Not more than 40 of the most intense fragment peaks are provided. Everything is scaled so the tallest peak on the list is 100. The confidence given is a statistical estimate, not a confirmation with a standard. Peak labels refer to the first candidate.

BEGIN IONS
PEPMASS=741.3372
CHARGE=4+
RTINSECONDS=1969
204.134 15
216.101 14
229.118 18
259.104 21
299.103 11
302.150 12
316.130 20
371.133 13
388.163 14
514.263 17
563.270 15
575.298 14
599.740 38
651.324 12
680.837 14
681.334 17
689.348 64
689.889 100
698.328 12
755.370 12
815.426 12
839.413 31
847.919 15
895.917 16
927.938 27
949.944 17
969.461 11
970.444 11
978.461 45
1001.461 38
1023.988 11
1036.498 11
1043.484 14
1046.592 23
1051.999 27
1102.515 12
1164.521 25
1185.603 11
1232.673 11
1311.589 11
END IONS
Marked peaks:
- 978.461: y16(2+)
- 839.413: y14-NH3(2+)
- 927.938: y15(2+)
- 1051.999: y17(2+)
- 514.263: y4
- 847.919: y14(2+)
- 1043.484: y17-NH3(2+)
- 388.163: b3
- 371.133: b3-NH3
- 698.328: y11(2+)
- 651.324: y5
- 1102.515: y18(2+)
- 969.461: y16-H2O(2+)
Peptide call: SNWEAGNTFTC[Carbamidomethyl]SVLHEGLH[Carbamidomethyl]NHHTEK [15%]; SNWEAGNTFTC[Carbamidomethyl]SVLH[Carbamidomethyl]EGLHNHHTEK [15%]; SNWEAGNTFTC[Carbamidomethyl]SVLHE[Carbamidomethyl]GLHNHHTEK [5%]
Localization is not certain.

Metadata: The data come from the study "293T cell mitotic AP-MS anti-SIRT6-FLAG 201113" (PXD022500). Taxonomy: Homo sapiens. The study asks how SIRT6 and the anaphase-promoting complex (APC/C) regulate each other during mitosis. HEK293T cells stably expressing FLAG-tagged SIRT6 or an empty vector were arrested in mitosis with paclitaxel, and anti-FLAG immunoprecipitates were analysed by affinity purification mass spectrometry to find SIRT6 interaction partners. Experimental condition: strain: HEK293T; material: cells; treatment: paclitaxel (mitotic arrest); time: mitosis; medium: DMEM with 10% fetal bovine serum; extract: anti-FLAG immunoprecipitation, in-gel digest. Protease used: trypsin. Tandem mass spectra were obtained on Q Exactive HF by means of HCD fragmentation.